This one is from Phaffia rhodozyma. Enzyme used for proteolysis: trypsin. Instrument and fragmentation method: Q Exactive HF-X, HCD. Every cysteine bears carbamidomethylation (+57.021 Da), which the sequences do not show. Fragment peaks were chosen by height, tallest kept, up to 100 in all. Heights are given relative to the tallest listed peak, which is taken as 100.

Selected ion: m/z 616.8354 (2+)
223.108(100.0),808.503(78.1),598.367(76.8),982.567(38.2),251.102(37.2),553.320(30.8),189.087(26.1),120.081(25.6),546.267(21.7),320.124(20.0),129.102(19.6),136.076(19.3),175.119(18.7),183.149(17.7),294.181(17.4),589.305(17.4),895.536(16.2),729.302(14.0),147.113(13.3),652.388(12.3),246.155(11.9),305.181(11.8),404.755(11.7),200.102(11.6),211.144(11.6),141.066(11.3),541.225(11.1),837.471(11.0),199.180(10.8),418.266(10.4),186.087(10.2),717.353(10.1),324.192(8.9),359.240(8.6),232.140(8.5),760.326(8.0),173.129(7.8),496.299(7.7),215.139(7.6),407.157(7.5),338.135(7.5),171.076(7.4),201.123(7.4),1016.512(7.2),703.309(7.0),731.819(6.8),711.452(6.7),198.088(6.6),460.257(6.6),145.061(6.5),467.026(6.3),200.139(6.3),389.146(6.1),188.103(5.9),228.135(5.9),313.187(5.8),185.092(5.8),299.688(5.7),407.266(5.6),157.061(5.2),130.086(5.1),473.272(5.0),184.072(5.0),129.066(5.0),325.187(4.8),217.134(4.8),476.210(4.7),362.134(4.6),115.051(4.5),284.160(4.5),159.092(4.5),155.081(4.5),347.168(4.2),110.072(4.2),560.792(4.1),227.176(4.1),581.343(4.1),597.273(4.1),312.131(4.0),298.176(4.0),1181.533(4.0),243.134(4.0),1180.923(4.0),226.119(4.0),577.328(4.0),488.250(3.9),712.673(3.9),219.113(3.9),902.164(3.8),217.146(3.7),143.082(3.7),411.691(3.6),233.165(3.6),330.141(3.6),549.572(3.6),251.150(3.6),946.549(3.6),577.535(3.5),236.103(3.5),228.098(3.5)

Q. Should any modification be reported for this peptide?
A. Negative.

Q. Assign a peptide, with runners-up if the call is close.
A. SYSSPLPVQVR
Assignment confidence: 0.99

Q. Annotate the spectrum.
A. 223.108: a2 | 808.503: y7 | 598.367: y5 | 982.567: y9 | 251.102: b2 | 320.124: b3-H2O | 136.076: Y immonium | 175.119: y1 | 183.149: internal PL-CO | 895.536: y8 | 404.755: y7 2+ | 211.144: internal PL | 407.157: b4-H2O | 338.135: b3 | 711.452: y6 | 200.139: internal VQ-CO | 228.135: internal VQ | 185.092: internal SP | 299.688: y5 2+ | 407.266: internal PLPV | 325.187: internal PVQ | 581.343: y5-NH3 | 298.176: internal SPL

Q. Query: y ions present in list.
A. y1, y5, y6, y7, y8 and y9.

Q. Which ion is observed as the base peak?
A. Peak at m/z 223.108, assigned a2: the first 2 residues (SY), charge 1+, minus CO.

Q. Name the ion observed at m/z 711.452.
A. The ion y6 accounts for m/z 711.452: the last 6 residues (LPVQVR), charge 1+.

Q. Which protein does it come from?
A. LPPG:FO 2-phospho-L-lactate transferase CofD/UPF0052 (A0A0F7SMV6), residues 296 to 306.